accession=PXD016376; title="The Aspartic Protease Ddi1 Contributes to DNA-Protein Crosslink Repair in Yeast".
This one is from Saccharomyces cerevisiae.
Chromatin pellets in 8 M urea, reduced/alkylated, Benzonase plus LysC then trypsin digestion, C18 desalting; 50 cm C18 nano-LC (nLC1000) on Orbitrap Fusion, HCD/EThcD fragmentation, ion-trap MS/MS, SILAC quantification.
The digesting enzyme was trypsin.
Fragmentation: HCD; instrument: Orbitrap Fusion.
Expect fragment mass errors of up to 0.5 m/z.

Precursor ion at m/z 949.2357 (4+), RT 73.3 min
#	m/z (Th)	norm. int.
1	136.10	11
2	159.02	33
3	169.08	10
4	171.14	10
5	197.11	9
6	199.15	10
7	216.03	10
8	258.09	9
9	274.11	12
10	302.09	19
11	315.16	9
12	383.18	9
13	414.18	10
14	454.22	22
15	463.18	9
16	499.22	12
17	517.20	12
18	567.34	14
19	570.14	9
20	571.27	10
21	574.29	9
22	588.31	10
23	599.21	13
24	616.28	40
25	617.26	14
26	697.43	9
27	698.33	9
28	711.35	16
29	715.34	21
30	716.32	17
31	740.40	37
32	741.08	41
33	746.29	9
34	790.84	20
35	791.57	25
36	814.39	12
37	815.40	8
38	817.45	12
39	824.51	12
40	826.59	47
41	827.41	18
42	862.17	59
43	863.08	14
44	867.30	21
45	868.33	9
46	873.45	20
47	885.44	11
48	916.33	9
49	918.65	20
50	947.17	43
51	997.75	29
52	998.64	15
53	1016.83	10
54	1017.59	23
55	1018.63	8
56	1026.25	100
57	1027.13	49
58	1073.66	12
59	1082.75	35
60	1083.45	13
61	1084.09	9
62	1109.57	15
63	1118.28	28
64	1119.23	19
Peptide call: DWTNVVVAYEPVWAIGTGLAATPEDAQDIHASIRK
P(correct): 0.99
Modifications: none
Molecular formula: C171H261N45O53
Calculated mass: 3792.9111 Da
Bond coverage: 20 of 34
Observed mass: 3792.914 Da
Peak assignments: 1026.25 y(20) 2+ | 862.17 y(16) 2+ | 826.59 y(15) 2+ | 947.17 y(18) 2+ | 616.28 b(5) | 740.40 y(13) 2+ | 1082.75 y(21) 2+ | 159.02 W immonium | 997.75 y(19) 2+ | 1118.28 y(22) 2+ | 715.34 b(6) | 873.45 y(25) 3+ | 918.65 y(17) 2+ | 302.09 b(2) | 711.35 y(6) | 617.26 b(5) M+1 | 599.21 b(5)-NH3 | 814.39 b(7) | 824.51 y(7) | 517.20 b(4) | 499.22 b(4)-H2O | 274.11 a(2) | 885.44 b(8) | 136.10 Y immonium | 574.29 y(5) | 698.33 b(6)-NH3 | 916.33 y(26) 3+ | 815.40 b(7) M+1